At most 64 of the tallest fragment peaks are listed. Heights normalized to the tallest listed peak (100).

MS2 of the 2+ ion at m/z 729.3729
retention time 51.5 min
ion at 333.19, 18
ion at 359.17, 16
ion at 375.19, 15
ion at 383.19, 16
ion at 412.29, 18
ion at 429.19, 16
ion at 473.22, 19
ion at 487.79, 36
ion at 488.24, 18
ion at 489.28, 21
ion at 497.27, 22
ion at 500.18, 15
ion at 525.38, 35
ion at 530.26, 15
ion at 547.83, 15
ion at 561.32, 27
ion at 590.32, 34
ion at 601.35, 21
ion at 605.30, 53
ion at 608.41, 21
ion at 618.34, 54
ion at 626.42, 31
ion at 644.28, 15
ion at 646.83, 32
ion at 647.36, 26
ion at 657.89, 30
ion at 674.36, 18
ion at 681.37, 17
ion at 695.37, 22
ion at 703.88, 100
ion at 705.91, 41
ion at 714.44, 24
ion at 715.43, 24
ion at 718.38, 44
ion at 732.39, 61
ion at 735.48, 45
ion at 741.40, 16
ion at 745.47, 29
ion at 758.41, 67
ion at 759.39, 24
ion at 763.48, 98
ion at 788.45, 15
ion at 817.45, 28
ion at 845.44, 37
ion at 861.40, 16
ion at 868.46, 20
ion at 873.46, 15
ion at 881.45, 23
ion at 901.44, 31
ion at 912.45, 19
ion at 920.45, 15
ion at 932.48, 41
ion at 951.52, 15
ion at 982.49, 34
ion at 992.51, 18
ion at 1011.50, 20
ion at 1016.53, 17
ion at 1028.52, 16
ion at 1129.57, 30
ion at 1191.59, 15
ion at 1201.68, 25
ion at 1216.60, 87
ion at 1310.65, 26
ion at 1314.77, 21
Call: IQSFTYIPFEGR, probability 99%
Molecular formula: C69H100N16O19
Calculated mass: 1456.7351 Da
Mass error: -2.6 ppm
Matched intensity: 17%
Bond coverage: 6 of 11
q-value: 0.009
Observed mass: 1456.731 Da
Residues whose order the peaks leave open: I1-Q2, P8-R12
Peak annotations:
ion at 333.19, 18 ?
ion at 359.17, 16 ?
ion at 375.19, 15 ?
ion at 383.19, 16 ?
ion at 412.29, 18 ?
ion at 429.19, 16 ?
ion at 473.22, 19 ?
ion at 487.79, 36 ?
ion at 488.24, 18 ?
ion at 489.28, 21 ?
ion at 497.27, 22 ?
ion at 500.18, 15 ?
ion at 525.38, 35 ?
ion at 530.26, 15 ?
ion at 547.83, 15 ?
ion at 561.32, 27 ?
ion at 590.32, 34 ?
ion at 601.35, 21 ?
ion at 605.30, 53 y5
ion at 608.41, 21 ?
ion at 618.34, 54 ?
ion at 626.42, 31 ?
ion at 644.28, 15 ?
ion at 646.83, 32 ?
ion at 647.36, 26 ?
ion at 657.89, 30 ?
ion at 674.36, 18 ?
ion at 681.37, 17 ?
ion at 695.37, 22 ?
ion at 703.88, 100 ?
ion at 705.91, 41 ?
ion at 714.44, 24 ?
ion at 715.43, 24 ?
ion at 718.38, 44 y6
ion at 732.39, 61 ?
ion at 735.48, 45 ?
ion at 741.40, 16 ?
ion at 745.47, 29 ?
ion at 758.41, 67 ?
ion at 759.39, 24 ?
ion at 763.48, 98 ?
ion at 788.45, 15 ?
ion at 817.45, 28 ?
ion at 845.44, 37 ?
ion at 861.40, 16 ?
ion at 868.46, 20 ?
ion at 873.46, 15 ?
ion at 881.45, 23 y7
ion at 901.44, 31 ?
ion at 912.45, 19 ?
ion at 920.45, 15 ?
ion at 932.48, 41 b8-18
ion at 951.52, 15 ?
ion at 982.49, 34 y8
ion at 992.51, 18 ?
ion at 1011.50, 20 ?
ion at 1016.53, 17 ?
ion at 1028.52, 16 ?
ion at 1129.57, 30 y9
ion at 1191.59, 15 ?
ion at 1201.68, 25 ?
ion at 1216.60, 87 y10
ion at 1310.65, 26 ?
ion at 1314.77, 21 ?

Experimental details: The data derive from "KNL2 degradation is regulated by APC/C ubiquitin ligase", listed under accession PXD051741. The analysed material came from Arabidopsis thaliana. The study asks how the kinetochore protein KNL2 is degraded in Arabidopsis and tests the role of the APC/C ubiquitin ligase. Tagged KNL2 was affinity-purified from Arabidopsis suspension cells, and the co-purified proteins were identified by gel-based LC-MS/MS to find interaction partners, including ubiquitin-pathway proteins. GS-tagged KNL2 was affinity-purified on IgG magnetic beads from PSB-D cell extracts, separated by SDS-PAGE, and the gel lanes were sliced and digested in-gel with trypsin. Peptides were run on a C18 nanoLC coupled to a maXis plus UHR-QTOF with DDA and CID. Sample details: extract: IgG bead affinity purification, in-gel tryptic digest. Enzyme used for proteolysis: trypsin. The peptides were measured on maXis.